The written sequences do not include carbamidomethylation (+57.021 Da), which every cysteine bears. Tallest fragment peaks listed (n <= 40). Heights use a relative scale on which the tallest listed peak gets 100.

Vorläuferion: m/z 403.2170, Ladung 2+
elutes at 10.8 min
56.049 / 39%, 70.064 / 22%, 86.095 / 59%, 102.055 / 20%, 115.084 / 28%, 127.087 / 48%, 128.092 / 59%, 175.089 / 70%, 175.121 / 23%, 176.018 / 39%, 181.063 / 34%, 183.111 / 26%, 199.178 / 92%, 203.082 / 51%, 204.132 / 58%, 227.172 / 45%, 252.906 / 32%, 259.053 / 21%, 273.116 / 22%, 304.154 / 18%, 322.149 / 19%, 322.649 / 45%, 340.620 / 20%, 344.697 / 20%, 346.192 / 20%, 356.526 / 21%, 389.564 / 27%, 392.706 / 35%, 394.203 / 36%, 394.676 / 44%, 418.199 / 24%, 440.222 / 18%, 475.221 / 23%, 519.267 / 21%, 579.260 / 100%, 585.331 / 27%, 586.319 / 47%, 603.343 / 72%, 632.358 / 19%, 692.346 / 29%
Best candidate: unassigned
Observed mass: 804.419 Da

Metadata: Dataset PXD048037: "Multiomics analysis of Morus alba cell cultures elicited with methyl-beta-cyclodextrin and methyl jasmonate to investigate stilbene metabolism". Derived from Morus alba. Conditions of this sample: material: suspension culture cells; extract: total protein, phenol extraction, tryptic digest. Digestion of the proteins employed trypsin. MS/MS on 6550 iFunnel Q-TOF LC/MS, fragmentation by CID.